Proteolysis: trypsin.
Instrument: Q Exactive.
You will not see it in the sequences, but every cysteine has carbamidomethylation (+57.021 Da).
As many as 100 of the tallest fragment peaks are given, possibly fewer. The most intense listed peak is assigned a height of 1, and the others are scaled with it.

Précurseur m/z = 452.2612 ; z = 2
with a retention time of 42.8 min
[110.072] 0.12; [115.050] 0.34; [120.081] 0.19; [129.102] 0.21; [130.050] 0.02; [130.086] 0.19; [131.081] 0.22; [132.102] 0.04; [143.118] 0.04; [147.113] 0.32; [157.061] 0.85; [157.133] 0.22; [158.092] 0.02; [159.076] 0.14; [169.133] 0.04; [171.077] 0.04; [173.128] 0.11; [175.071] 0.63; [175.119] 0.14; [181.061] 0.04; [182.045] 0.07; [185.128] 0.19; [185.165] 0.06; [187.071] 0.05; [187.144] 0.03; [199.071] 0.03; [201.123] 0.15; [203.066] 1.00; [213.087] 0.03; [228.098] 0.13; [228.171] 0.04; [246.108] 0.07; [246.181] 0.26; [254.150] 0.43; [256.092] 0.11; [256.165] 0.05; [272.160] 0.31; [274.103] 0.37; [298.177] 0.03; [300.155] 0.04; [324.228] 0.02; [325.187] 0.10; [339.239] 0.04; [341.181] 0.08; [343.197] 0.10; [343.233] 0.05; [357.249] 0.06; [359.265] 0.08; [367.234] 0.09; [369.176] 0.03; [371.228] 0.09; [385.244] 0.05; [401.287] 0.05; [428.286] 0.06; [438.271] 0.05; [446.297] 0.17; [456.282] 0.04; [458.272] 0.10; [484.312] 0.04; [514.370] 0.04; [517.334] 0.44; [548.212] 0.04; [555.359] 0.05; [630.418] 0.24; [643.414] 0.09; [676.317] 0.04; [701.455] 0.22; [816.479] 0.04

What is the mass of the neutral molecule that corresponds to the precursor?
902.508 Da [(m/z − 1.00728) × 2].

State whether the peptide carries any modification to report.
The answer is no.

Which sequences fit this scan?
#1 SDALASLVK [99%]

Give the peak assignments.
203.066 → b2
175.071 → a2
517.334 → y5
254.150 → internal LAS-18
274.103 → b3
147.113 → y1
272.160 → internal LAS
246.181 → y2
630.418 → y6
131.081 → internal AS-28
701.455 → y7
157.133 → internal AL-28
129.102 → y1-18
185.128 → internal AL
130.086 → y1-17
446.297 → y4
201.123 → internal SL
159.076 → internal AS
173.128 → internal SL-28
256.092 → b3-18
343.197 → internal ALAS
371.228 → internal ASLV
359.265 → y3
246.108 → a3
428.286 → y4-18
256.165 → internal ALA
385.244 → internal LASL
187.071 → internal DA
228.171 → y2-18
300.155 → internal DAL
816.479 → y8
369.176 → b4-18

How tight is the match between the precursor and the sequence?
Compared with the calculated m/z (452.2609), the error amounts to +0.6 ppm.

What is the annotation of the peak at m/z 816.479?
The signal at m/z 816.479 corresponds to y8, namely the last 8 residues (DALASLVK), charge 1+.

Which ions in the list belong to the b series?
b2 and b3.

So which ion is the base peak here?
The signal at m/z 203.066 corresponds to b2, namely the first 2 residues (SD), charge 1+.